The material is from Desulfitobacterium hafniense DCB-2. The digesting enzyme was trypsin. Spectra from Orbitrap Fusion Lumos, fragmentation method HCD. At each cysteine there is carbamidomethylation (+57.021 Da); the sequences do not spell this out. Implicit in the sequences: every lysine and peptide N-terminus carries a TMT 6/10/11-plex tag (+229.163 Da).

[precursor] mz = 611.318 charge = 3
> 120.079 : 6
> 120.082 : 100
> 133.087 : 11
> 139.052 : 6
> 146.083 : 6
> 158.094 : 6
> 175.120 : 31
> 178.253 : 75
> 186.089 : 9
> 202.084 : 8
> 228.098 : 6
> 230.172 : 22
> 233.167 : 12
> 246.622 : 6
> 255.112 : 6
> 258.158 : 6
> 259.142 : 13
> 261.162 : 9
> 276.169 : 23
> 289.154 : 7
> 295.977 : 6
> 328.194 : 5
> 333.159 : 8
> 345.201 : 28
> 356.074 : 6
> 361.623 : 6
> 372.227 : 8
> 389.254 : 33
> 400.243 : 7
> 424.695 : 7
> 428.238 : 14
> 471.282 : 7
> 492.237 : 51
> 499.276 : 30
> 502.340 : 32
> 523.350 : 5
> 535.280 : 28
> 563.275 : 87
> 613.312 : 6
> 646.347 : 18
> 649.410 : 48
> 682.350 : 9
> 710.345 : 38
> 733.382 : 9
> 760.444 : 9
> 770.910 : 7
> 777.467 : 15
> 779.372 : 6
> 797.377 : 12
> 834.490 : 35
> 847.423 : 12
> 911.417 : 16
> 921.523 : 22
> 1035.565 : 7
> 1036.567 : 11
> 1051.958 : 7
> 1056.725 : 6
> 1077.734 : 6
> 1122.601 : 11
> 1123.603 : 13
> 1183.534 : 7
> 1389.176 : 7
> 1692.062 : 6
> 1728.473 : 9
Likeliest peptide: DM[+15.9949]AFSNSGQFLLTR (0.99)
PTMs: oxidation on M2 | Molecular formula: C77[13C]4H127N20[15N]O25S | Calculated mass: 1830.9137 Da | Matched intensity: 78% | Bond coverage: 13 of 13 | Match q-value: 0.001 | From protein: FAD dependent oxidoreductase (Dhaf_3145, B8G1B5) | Position in protein: 407-420 | Measured neutral mass: 1830.932 Da | Residues the ladder does not order: none
Fragment ions: 120.082 [Imm-F] | 158.094 [y1-NH3] | 175.120 [y1] | 186.089 [internal GQ] | 202.084 [internal SN] | 230.172 [tag ion] | 233.167 [internal FL-CO] | 258.158 [y2-H2O] | 259.142 [y2-NH3] | 261.162 [internal FL] | 276.169 [y2] | 333.159 [internal GQF] | 345.201 [b1] | 372.227 [y3-NH3] | 389.254 [y3] | 428.238 [b2-CH4SO] | 492.237 [b2] | 499.276 [b3-CH4SO] | 502.340 [y4] | 535.280 [a3] | 563.275 [b3] | 646.347 [b4-CH4SO] | 649.410 [y5] | 682.350 [a4] | 710.345 [b4] | 733.382 [b5-CH4SO] | 760.444 [y6-NH3] | 777.467 [y6] | 779.372 [b5-H2O] | 797.377 [b5] | 834.490 [y7] | 847.423 [b6-CH4SO] | 911.417 [b6] | 921.523 [y8] | 1035.565 [y9] | 1122.601 [y10] | 1123.603 [y10+i] | 1183.534 [b9]